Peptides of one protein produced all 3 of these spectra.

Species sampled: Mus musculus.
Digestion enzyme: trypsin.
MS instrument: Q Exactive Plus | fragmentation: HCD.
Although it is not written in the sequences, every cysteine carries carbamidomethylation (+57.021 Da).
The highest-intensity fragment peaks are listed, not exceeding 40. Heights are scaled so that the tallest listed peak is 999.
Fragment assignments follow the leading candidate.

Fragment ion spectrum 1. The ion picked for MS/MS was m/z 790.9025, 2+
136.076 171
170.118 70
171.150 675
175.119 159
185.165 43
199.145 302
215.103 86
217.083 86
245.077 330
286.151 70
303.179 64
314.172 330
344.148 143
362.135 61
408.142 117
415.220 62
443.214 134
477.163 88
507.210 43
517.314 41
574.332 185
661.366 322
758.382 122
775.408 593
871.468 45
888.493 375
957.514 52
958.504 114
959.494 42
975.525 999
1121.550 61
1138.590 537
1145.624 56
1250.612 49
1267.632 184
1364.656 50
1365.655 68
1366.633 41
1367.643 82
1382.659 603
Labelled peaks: 175.119 y1; 303.179 y2; 517.314 y3; 574.332 y4; 661.366 y5; 775.408 y6; 888.493 y7; 975.525 y8; 1138.590 y9; 1267.632 y10; 1382.659 y11; 199.145 b2; 314.172 b3; 443.214 b4; 286.151 y2-NH3; 758.382 y6-NH3; 871.468 y7-NH3; 957.514 y8-H2O; 958.504 y8-NH3; 1250.612 y10-NH3; 1364.656 y11-H2O; 171.150 a2; 415.220 a4; 215.103 internal VD; 217.083 internal DE-CO; 245.077 internal DE; 344.148 internal VDE; 408.142 internal DEY; 507.210 internal VDEY; 136.076 immonium Y; 1365.655 y11-H2O M+1
Proposed peptide: VVDEYSLNSGK(+86.04)QR
Match confidence: 0.90

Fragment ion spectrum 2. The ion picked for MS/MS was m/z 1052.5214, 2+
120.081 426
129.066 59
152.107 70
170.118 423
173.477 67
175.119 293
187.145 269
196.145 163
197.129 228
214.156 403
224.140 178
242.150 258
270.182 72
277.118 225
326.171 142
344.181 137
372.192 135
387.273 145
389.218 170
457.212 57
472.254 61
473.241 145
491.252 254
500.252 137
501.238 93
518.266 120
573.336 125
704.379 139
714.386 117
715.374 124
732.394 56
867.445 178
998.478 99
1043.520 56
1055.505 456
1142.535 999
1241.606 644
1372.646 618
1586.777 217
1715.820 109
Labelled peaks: 175.119 y1; 387.273 y3; 573.336 y5; 704.379 y6; 867.445 y7; 998.478 y8; 1055.505 y9; 1142.535 y10; 1241.606 y11; 1372.646 y12; 1586.777 y13; 1715.820 y14; 242.150 b2; 389.218 b3; 518.266 b4; 732.394 b5; 224.140 b2-H2O; 372.192 b3-NH3; 500.252 b4-H2O; 501.238 b4-NH3; 714.386 b5-H2O; 715.374 b5-NH3; 214.156 a2; 1043.520 prec-H2O^2; 277.118 internal FE; 326.171 internal EK(+86.04)-H2O; 344.181 internal EK(+86.04); 473.241 internal FEK(+86.04)-H2O; 491.252 internal FEK(+86.04); 120.081 immonium F
Proposed peptide: QLFEK(+86.04)MVSGMYMGELVR
Match confidence: 0.90

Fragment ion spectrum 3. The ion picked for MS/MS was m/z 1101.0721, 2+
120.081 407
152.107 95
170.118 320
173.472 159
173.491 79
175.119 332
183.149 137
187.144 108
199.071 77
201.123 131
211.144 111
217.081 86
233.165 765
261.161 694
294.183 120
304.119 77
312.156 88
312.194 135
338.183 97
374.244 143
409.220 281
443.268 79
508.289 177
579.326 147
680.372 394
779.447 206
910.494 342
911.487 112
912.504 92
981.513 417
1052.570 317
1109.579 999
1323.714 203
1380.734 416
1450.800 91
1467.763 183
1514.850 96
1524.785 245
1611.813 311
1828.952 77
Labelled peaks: 175.119 y1; 338.183 y2; 409.220 y3; 508.289 y4; 579.326 y5; 680.372 y6; 779.447 y7; 981.513 y9; 1109.579 y11; 1323.714 y12; 1380.734 y13; 1467.763 y14; 1524.785 y15; 1611.813 y16; 261.161 b2; 374.244 b3; 443.268 b4-H2O; 233.165 a2; 199.071 internal SE-H2O; 201.123 internal LS; 217.081 internal SE; 120.081 immonium F
Proposed peptide: FLLSESGSGK(+86.04)GAAMVTAVAYR
Match confidence: 0.90

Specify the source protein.
Hexokinase-1 (Hk1, P17710).

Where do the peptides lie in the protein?
QLFEKMVSGMYMGELVR (347-363), FLLSESGSGKGAAMVTAVAYR (498-518), VVDEYSLNSGKQR (784-796).

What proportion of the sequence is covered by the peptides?
51 of the 974 residues, or 5%.